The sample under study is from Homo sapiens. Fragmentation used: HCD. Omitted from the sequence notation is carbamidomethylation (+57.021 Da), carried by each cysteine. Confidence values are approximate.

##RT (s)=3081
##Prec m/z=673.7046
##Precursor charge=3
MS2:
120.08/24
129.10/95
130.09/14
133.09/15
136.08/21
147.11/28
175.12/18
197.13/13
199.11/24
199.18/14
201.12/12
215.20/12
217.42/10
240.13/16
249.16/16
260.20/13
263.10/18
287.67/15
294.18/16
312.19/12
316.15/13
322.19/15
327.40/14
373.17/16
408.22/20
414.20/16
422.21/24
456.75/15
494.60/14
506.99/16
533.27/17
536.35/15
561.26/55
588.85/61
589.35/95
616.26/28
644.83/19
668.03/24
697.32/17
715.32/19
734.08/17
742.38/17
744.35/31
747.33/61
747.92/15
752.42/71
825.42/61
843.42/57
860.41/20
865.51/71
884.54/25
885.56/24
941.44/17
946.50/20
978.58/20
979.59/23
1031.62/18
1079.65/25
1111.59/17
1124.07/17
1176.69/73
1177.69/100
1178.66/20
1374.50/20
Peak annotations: 147.11 (y1+ +K); 260.20 (y2+ +L); 536.35 (y4+ +YI); 752.42 (y6+ +TD); 865.51 (y7+ +L); 978.58 (y8+ +L); 1079.65 (y9+ +T); 1176.69 (y10+ +P); 588.85 (y10++); 373.17 (b3+ +KED); 616.26 (b5+ +NE); 744.35 (b6+ +K); 843.42 (b7+ +V); 422.21 (b7++); 742.38 (b13++); 129.10 (y1-H2O+); 130.09 (y1-NH3+); 240.13 (b2-H2O+); 825.42 (b7-H2O+); 668.03 (parent-NH3+++); 294.18 (int(PTL-H2O)); 312.19 (int(PTL)); 136.08 (immonium Y); 979.59 (y8+ 13C); 1177.69 (y10+ 13C)
Call: KEDNEKVPTLLTDYILK
ID confidence: firm, 99%
Lower-ranked matches: none
PTMs: none | Calculated monoisotopic mass: 2018.0936 Da | Error: -0.8 ppm | Species: Homo sapiens | Stretches of unproven order: K1-D3, N4-E5, T12-D13, Y14-I15